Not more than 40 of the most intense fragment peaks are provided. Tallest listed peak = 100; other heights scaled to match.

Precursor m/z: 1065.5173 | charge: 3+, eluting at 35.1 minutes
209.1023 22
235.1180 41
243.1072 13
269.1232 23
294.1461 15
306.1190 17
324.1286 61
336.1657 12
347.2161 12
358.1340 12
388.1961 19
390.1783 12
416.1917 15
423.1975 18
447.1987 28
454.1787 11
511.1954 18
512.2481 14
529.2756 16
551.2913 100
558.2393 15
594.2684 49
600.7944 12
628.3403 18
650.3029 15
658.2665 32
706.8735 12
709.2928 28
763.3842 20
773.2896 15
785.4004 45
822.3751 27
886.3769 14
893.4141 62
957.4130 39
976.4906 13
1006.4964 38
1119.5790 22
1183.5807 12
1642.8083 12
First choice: KVHADPHPGNFLVNDQNQLIALDFGC(cam)M(ox)K
ID confidence: fairly high
Could also be: -
Mods: carbamidomethylation on C26 and oxidation on M27 | Chemical formula: C140H216N40O42S2 | Monoisotopic mass: 3193.5437 Da | From protein: Protein kinase domain-containing protein (Fjoh_0062, A5FNW3) | Protein positions: 275-302 | Organism: Flavobacterium johnsoniae
Assignments: {"209.1023": "internal-HA", "235.1180": "internal-PH", "243.1072": "internal-QN", "269.1232": "internal-PGN", "294.1461": "y(2)", "324.1286": "internal-HAD", "347.2161": "b(3)-H2O", "358.1340": "internal-NDQ", "390.1783": "y(3)-CH4SO", "416.1917": "internal-PGNF", "423.1975": "internal-VHAD", "447.1987": "y(4)-CH4SO", "454.1787": "y(3)", "511.1954": "y(4)", "529.2756": "internal-PGNFL", "551.2913": "b(5)", "594.2684": "y(5)-CH4SO", "600.7944": "b(11) 2+", "628.3403": "internal-PGNFLV", "650.3029": "internal-PHPGNF", "658.2665": "y(5)", "706.8735": "b(13) 2+", "709.2928": "y(6)-CH4SO", "773.2896": "y(6)", "785.4004": "b(7)", "822.3751": "y(7)-CH4SO", "886.3769": "y(7)", "893.4141": "y(8)-CH4SO", "957.4130": "y(8)", "1006.4964": "b(18) 2+", "1119.5790": "b(20) 2+", "1183.5807": "y(10)"}

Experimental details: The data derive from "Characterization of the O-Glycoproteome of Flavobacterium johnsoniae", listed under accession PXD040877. This sample is of Flavobacterium johnsoniae UW101 origin. Sample conditions: strain: UW101; material: soluble fraction; extract: SDS-PAGE gel bands, trypsin digest. enzyme=trypsin. The instrument in this experiment was Orbitrap Fusion Lumos.